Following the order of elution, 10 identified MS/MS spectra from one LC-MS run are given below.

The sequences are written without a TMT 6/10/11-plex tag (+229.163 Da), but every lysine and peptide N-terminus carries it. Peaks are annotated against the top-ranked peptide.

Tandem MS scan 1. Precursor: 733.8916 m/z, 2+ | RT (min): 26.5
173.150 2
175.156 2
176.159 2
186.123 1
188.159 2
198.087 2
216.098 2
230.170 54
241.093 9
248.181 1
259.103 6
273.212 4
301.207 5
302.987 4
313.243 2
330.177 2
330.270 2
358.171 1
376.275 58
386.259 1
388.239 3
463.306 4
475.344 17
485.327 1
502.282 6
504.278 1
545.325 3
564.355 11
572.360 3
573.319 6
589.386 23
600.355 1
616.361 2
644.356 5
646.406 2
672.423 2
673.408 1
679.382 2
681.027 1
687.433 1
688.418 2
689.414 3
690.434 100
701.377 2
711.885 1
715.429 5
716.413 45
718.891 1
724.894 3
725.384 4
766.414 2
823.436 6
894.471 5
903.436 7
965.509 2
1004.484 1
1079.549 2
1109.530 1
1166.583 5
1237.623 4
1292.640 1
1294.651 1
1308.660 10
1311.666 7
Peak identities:
y1 376.275
y2 463.306
y3 564.355
y4 679.382
y5 766.414
y6 823.436
y7 894.471
y8 965.509
y9 1079.549
y10 1166.583
b1 301.207
b2 388.239
b3 502.282
b4 573.319
b5 644.356
b6 701.377
b8 903.436
b9 1004.484
a1 273.212
a4 545.325
a5 616.361
precursor-18^2+ 724.894
precursor-17^2+ 725.384
int. AGS-18 198.087
int. AGS 216.098
tag ion 230.170
Sequences that fit:
#1 ASNAAGSDTSK (confident)
Residues the ladder does not order: none

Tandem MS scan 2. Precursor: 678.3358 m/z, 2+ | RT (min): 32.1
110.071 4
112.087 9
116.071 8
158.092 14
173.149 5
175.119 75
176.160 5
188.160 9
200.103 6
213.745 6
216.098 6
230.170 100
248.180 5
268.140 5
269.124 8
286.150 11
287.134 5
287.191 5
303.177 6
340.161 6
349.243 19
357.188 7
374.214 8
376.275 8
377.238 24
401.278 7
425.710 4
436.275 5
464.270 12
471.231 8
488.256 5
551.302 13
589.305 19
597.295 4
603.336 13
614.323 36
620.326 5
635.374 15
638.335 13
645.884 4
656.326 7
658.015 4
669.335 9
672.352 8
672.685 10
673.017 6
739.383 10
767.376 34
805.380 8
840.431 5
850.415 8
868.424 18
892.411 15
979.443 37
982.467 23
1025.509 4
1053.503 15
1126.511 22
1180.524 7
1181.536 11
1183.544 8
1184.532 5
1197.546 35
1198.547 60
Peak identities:
y1 175.119
y2 303.177
y3 374.214
y4 488.256
y5 589.305
y7 805.380
y8 892.411
y9 979.443
b1 377.238
b2 464.270
b3 551.302
b4 638.335
b5 767.376
b6 868.424
b7 982.467
b8 1053.503
y1-17 158.092
y2-17 286.150
y3-17 357.188
y4-17 471.231
b4-18 620.326
b6-18 850.415
a1 349.243
a2 436.275
a5 739.383
a6 840.431
a8 1025.509
precursor-18^2+ 669.335
int. AQ 200.103
int. TN 216.098
int. TNA-18 269.124
int. TNA 287.134
imm. R-17 112.087
tag ion 230.170
Sequences that fit:
#1 FSSSETNAQR (confident)
Residues the ladder does not order: none

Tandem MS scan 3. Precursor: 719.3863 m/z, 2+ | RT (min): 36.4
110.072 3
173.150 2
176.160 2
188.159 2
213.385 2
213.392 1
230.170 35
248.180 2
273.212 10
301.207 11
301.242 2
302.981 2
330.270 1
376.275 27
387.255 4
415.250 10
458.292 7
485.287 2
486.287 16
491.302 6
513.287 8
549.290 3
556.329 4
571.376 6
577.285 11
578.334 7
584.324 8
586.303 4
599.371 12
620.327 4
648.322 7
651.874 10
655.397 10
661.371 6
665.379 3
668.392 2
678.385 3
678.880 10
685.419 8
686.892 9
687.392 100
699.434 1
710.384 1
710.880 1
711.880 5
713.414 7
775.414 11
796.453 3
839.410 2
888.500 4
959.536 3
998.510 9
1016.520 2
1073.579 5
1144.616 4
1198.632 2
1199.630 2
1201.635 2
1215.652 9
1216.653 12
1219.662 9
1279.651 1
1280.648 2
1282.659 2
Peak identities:
y1 376.275
y2 491.302
y3 578.334
y5 839.410
b1 301.207
b2 415.250
b3 486.287
b4 599.371
b5 713.414
y4-64 661.371
y5-64 775.414
y6-64 888.500
y7-64 959.536
y8-64 1073.579
b6-64 796.453
b8-64 998.510
a1 273.212
a2 387.255
a3 458.292
a4 571.376
a5 685.419
precursor-64^2+ 687.392
precursor-18^2+ 710.384
precursor-17^2+ 710.880
tag ion 230.170
Sequences that fit:
#1 ANAINM(+15.99)SDK (confident)
Residues the ladder does not order: none

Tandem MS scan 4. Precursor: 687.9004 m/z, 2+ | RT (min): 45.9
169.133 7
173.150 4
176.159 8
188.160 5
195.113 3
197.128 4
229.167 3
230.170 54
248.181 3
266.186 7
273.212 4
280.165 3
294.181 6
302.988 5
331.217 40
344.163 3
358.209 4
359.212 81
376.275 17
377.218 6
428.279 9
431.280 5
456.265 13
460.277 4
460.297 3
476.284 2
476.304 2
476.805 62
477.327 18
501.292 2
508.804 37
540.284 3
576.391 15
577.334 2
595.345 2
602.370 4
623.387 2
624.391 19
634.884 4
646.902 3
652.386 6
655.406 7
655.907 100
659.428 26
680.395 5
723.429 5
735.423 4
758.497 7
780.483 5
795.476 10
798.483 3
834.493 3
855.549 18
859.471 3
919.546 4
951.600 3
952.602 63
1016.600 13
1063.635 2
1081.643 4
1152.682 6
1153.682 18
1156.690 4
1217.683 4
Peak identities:
y1 376.275
y2 477.327
y3 576.391
y4 723.429
y6 919.546
y6^2+ 460.277
y7 1016.600
y7^2+ 508.804
b1 359.212
b2 456.265
b4 652.386
y2-17 460.297
y4-64 659.428
y5-64 758.497
y6-64 855.549
y6-64^2+ 428.279
y7-64 952.602
y7-64^2+ 476.805
b5-64 735.423
b6-64 834.493
a1 331.217
a4 624.391
precursor-64^2+ 655.907
int. PPV 294.181
int. PVM(+15.99) 344.163
int. PPVM(+15.99)V 540.284
tag ion 230.170
Sequences that fit:
#1 EPPVM(+15.99)VTK (confident)
Residues the ladder does not order: P3-V4

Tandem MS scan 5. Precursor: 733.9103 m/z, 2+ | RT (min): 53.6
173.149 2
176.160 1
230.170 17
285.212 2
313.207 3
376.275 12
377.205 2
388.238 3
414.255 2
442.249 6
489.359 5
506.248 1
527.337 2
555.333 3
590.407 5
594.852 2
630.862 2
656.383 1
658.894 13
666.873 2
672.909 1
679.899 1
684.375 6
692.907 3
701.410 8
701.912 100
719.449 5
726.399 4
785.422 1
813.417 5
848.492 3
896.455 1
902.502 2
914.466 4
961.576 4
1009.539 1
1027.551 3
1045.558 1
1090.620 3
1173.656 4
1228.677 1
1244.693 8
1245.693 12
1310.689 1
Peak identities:
y1 376.275
y2 489.359
y3 590.407
y4 719.449
y5 848.492
y6 961.576
y7 1090.620
b1 377.205
b2 506.248
b2-64 442.249
b3-64 555.333
b4-64 684.375
b5-64 813.417
b6-64 914.466
b7-64 1027.551
precursor-64^2+ 701.912
tag ion 230.170
Sequences that fit:
#1 M(+15.99)ELEETIK (fairly confident)
Residues the ladder does not order: none

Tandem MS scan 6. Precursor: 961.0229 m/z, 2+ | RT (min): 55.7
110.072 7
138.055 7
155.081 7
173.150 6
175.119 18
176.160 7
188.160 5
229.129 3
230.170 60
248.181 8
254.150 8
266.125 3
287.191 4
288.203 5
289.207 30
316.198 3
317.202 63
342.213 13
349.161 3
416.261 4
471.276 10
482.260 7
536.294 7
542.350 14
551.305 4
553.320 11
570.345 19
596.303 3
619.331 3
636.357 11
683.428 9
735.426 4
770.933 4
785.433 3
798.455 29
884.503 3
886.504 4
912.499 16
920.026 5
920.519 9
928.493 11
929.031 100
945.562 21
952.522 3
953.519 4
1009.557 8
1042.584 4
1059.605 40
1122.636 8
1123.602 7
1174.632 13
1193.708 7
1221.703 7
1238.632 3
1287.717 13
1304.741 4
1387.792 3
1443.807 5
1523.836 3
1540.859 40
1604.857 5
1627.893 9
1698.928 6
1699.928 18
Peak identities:
y1 175.119
y2 288.203
y3 416.261
y4 553.320
y9 1123.602
y10 1238.632
y14 1604.857
b1 317.202
b3 471.276
b4 570.345
b5 683.428
b6 798.455
b7 912.499
b8 1009.557
b9 1122.636
b10 1221.703
y4-17 536.294
y5-64 636.357
y6-64 735.426
y8-64 945.562
y9-64 1059.605
y10-64 1174.632
y11-64 1287.717
y13-64 1443.807
y14-64 1540.859
b11-64 1304.741
a1 289.207
a4 542.350
a7 884.503
a10 1193.708
precursor-64^2+ 929.031
precursor-17^2+ 952.522
int. PGV 254.150
int. PGVID 482.260
int. PGVIDN 596.303
imm. H 110.072
tag ion 230.170
Sequences that fit:
#1 SPGVIDNPLVM(+15.99)HQLR (confident)
Residues the ladder does not order: P2-G3

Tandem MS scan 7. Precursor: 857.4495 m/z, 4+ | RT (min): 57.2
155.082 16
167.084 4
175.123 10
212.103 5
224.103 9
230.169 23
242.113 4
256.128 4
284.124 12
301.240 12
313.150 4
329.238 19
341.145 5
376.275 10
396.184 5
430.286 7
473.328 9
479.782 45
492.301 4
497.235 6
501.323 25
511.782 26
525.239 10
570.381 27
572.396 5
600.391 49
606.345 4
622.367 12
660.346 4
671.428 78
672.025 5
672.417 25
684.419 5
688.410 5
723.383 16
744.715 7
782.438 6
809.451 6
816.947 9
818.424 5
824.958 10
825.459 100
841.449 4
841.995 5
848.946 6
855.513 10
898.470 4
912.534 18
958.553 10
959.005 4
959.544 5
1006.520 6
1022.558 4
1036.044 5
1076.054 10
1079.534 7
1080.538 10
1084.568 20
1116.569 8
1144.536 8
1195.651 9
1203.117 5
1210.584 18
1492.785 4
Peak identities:
y6 622.367
y9 1022.558
y9^2+ 511.782
y15^2+ 841.449
y21^2+ 1116.569
y21^3+ 744.715
b1 329.238
b2 430.286
b3 501.323
b4 600.391
b5 671.428
b7 855.513
b8 912.534
b11 1195.651
b23^2+ 1203.117
y9-64 958.553
y9-64^2+ 479.782
y15-64^2+ 809.451
y21-64^2+ 1084.568
a1 301.240
a3 473.328
a4 572.396
int. GPG 212.103
int. PSG-18 224.103
int. PSG 242.113
int. APS 256.128
int. PGE 284.124
int. APSG 313.150
int. GPGE 341.145
int. PSGPG 396.184
tag ion 230.169
Sequences that fit:
#1 VTAVAPSGPGEPGPPSDAVFARDPM(+15.99)RPPGPVR (fairly confident)
Residues the ladder does not order: P6-S7, P9-E11, P12-D17, A18-D23, P24-R26, P27-R32

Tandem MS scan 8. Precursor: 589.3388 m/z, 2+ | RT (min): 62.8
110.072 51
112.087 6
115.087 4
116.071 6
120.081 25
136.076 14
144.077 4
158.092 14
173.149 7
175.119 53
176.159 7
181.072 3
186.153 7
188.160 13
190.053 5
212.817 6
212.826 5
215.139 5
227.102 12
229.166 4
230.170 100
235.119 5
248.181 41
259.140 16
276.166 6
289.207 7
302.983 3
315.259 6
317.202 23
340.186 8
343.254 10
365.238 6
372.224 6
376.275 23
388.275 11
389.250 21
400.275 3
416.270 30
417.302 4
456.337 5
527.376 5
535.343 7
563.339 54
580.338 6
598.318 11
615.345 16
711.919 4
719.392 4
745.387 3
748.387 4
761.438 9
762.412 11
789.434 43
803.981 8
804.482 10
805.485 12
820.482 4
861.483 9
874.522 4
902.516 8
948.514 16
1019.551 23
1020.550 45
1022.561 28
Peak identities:
y1 175.119
y2 276.166
y3 389.250
y5 615.345
y6 762.412
y7 861.483
b1 317.202
b2 416.270
b3 563.339
b5 789.434
b6 902.516
y1-17 158.092
y2-17 259.140
y3-17 372.224
y5-17 598.318
y6-17 745.387
a1 289.207
a2 388.275
a3 535.343
a5 761.438
a6 874.522
precursor-18^2+ 580.338
int. LT 215.139
int. PE 227.102
int. PEL 340.186
imm. R-17 112.087
imm. F 120.081
tag ion 230.170
Sequences that fit:
#1 SVFPELTR (confident)
Residues the ladder does not order: P4-E5

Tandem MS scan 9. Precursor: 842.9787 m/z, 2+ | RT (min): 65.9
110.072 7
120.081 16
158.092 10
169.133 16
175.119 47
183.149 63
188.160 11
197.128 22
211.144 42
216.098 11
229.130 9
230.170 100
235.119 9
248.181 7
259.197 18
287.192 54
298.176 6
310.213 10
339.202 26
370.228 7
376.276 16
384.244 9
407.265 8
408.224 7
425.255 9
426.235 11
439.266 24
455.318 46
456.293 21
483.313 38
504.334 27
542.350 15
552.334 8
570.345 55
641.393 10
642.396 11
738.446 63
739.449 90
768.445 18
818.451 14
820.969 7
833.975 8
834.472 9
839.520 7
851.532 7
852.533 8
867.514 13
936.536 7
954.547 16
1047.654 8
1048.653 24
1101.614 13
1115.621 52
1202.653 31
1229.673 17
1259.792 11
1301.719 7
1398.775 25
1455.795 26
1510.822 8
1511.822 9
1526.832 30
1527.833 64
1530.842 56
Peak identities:
y1 175.119
y4 456.293
y7 818.451
y10 1115.621
y11 1202.653
y12 1301.719
y13 1398.775
b1 287.192
b2 384.244
b3 483.313
b4 570.345
b6 768.445
b7 867.514
b8 954.547
b9 1101.614
b10 1229.673
y1-17 158.092
y2-17 229.130
y4-17 439.266
b4-18 552.334
b8-18 936.536
a1 259.197
a3 455.318
a4 542.350
a7 839.520
precursor-18^2+ 833.975
precursor-17^2+ 834.472
int. PV-28 169.133
int. PL-28 183.149
int. PV 197.128
int. PL 211.144
int. PTV 298.176
int. QPL 339.202
imm. F 120.081
tag ion 230.170
Sequences that fit:
#1 GPVSPTVSFQPLAR (confident)
Residues the ladder does not order: P5-T6, P11-A13

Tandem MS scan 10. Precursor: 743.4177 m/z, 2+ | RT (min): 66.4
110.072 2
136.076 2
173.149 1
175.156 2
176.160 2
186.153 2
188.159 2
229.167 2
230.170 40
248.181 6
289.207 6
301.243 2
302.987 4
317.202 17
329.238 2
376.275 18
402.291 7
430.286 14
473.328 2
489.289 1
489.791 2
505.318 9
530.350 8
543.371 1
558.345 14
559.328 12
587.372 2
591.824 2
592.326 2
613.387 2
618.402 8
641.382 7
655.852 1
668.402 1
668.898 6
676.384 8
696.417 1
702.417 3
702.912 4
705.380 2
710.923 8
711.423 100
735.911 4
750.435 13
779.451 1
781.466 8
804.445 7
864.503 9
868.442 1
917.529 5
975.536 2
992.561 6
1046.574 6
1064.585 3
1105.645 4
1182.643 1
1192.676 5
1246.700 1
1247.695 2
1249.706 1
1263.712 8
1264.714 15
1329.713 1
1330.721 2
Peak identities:
y1 376.275
y2 505.318
y3 618.402
y4 781.466
b1 317.202
b2 430.286
b3 558.345
b4 705.380
b5 868.442
y5-64 864.503
y6-64 992.561
y7-64 1105.645
b4-64 641.382
b5-64 804.445
b6-64 917.529
b7-64 1046.574
a1 289.207
a2 402.291
a3 530.350
precursor-64^2+ 711.423
imm. Y 136.076
tag ion 230.170
Sequences that fit:
#1 SLQM(+15.99)YLEK (confident)
Residues the ladder does not order: none

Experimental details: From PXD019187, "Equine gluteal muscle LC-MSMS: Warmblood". Sample source (organism): Equus caballus. The study asks which molecular changes drive myofibrillar myopathy (MFM) in Warmblood horses. Gluteus medius biopsies from 5 MFM and 4 control Warmblood horses were profiled by TMT10 quantitative proteomics alongside a separate mRNA-seq dataset. Snap-frozen gluteal muscle in RIPA buffer; FASP trypsin digest; C18 desalting; TMT10 labelling, pooled; OFFGEL fractionation into 12 fractions; EASY-nLC 1200 C18 nano-LC; Q Exactive HF-X, top 20 HCD. Sample conditions: strain: Warmblood; material: gluteus medius muscle; mixed groups: myofibrillar myopathy and control horses in one TMT10 set; extract: RIPA buffer protein extract, tryptic peptides. The sample was digested using trypsin.